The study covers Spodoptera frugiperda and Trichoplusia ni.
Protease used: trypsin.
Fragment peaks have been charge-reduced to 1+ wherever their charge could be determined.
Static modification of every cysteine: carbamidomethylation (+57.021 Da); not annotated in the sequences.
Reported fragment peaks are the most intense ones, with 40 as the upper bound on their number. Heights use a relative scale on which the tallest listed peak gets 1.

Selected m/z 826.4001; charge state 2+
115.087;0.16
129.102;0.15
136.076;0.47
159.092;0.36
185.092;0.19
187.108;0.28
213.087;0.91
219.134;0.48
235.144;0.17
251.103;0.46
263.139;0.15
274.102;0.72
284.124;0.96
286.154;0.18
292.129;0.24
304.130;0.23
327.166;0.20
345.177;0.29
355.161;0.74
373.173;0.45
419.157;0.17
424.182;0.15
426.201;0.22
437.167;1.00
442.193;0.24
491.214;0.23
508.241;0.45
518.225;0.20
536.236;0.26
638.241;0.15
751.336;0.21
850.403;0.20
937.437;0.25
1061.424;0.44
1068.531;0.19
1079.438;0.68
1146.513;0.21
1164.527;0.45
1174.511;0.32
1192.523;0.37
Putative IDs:
- AAPDAASPDSHNSLVSL (confidence 90%)
Modified residues: none | Formula: C69H110N20O27 | Share of listed intensity explained: 14% | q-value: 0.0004 | Taxon: Spodoptera frugiperda | Observed mass: 1650.786 Da
Annotation: y2 at 219.134 | y10 at 1068.531 | b4 at 355.161 | b5 at 426.201 | a2 at 115.087 | a4 at 327.166